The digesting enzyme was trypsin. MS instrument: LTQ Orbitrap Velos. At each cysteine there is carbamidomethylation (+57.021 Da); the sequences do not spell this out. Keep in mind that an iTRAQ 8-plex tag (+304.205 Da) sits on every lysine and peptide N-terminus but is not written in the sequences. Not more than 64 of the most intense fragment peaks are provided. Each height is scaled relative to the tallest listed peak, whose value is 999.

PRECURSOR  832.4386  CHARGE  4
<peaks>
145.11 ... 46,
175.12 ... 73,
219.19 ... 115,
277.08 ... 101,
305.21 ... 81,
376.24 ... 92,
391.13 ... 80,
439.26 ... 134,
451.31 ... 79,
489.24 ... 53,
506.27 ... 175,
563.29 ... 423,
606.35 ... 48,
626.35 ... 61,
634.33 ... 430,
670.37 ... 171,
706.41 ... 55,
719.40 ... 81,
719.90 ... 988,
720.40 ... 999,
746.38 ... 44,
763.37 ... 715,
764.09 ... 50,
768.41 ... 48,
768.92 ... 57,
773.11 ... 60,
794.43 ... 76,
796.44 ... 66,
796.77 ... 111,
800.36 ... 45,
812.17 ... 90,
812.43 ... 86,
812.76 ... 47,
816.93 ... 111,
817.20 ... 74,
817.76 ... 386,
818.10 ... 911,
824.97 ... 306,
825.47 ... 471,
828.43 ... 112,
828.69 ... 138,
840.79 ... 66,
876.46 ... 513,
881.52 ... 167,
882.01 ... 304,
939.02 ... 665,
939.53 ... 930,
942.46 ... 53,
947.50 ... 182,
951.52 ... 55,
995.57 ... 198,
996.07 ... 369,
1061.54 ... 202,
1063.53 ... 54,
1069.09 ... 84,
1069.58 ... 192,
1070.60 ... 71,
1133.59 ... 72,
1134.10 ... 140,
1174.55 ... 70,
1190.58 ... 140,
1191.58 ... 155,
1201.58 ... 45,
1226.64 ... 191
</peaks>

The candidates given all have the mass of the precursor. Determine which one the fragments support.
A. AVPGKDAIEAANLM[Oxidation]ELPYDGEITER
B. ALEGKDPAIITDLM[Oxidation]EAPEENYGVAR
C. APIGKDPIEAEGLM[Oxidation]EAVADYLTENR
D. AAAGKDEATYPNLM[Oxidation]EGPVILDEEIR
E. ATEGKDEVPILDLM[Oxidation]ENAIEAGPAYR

Candidate E: ATEGKDEVPILDLM[Oxidation]ENAIEAGPAYR.

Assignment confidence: confident
Identified fragments: 720.40 b8^2+ M+1; 719.90 b8^2+; 939.53 b12^2+ M+1; 763.37 y7; 939.02 b12^2+; 876.46 y8; 825.47 b10^2+ M+1; 634.33 y6; 563.29 y5; 996.07 b13^2+ M+1; 824.97 b10^2+; 882.01 b11^2+ M+1; 1061.54 y10; 995.57 b13^2+; 1069.58 b14^2+ M+1; 947.50 y9; 506.27 y4; 670.37 b7^2+; 881.52 b11^2+; 1191.58 y11 M+1; 1190.58 y11; 277.08 internal M[Oxidation]E; 1069.09 b14^2+; 391.13 internal M[Oxidation]EN; 175.12 y1; 489.24 internal LDLM[Oxidation]